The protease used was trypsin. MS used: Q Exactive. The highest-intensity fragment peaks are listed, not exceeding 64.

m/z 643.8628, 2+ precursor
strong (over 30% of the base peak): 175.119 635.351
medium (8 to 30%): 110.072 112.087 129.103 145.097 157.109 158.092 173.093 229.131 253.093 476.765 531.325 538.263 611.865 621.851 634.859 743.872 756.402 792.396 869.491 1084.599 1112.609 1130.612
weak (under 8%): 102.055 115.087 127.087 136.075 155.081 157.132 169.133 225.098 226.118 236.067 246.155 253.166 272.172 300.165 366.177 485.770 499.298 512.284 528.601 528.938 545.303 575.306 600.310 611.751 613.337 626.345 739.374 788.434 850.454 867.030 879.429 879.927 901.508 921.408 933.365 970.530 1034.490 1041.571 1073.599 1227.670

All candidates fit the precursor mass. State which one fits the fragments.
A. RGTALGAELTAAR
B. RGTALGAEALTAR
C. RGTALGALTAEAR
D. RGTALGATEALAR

Candidate A, RGTALGAELTAAR. How many b and y ions does each candidate match? 14 for A, 11 for B, 9 for C and 9 for D.

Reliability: secure
Assigned peaks:
102.055,imm(E)
112.087,imm(R-NH3)
145.097,int(TA-CO)
155.081,int(TA-H2O)
157.109,y1-H2O
158.092,y1-NH3
173.093,int(TA)
175.119,y1
229.131,y2-NH3
246.155,y2
300.165,y3-NH3
476.765,b10-H2O++
485.770,b10++
499.298,b5
512.284,b11-H2O++
531.325,y5
634.859,precursor-H2O++
635.351,precursor-NH3++
739.374,b8-NH3
756.402,b8
788.434,y8
869.491,b9
901.508,y9
970.530,b10
1041.571,b11
1073.599,y11
1112.609,b12
1130.612,y12